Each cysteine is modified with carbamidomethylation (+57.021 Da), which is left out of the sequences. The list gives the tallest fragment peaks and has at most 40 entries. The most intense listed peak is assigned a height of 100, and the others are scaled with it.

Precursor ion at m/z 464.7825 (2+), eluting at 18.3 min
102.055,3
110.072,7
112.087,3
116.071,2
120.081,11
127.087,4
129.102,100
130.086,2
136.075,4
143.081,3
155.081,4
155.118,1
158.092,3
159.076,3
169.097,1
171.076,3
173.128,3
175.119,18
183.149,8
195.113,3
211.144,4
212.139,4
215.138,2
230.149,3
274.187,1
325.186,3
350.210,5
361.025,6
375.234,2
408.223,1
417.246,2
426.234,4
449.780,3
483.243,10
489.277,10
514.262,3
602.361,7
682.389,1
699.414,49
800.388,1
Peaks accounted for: 175.119 is y1, 274.187 is y2, 375.234 is y3, 489.277 is y4, 602.361 is y5, 699.414 is y6, 350.210 is y6²⁺, 230.149 is b2, 158.092 is y1-NH3, 682.389 is y6-NH3, 212.139 is b2-H2O, 325.186 is internal-PLN, 426.234 is internal-PLNT, 112.087 is Imm-R-NH3
Call: TKPLNTVR [very high, 99%]
PTMs: none | Elemental formula: C40H73N13O12 | Monoisotopic mass: 927.5502 Da | Precursor mass error: +0.3 ppm | Bond coverage: 6 of 7 | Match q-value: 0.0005 | Protein: Collagen alpha-1(XII) chain (COL12A1, Q99715) | Position in protein: 1841-1848 | Organism: Homo sapiens | Measured neutral mass: 927.550 Da

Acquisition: The sample derives from Homo sapiens. Recorded for this sample: material: Dupuytren's nodule explant tissue; clinical group: Dupuytren's disease. Protein cleavage by trypsin. Instrument used: Q Exactive.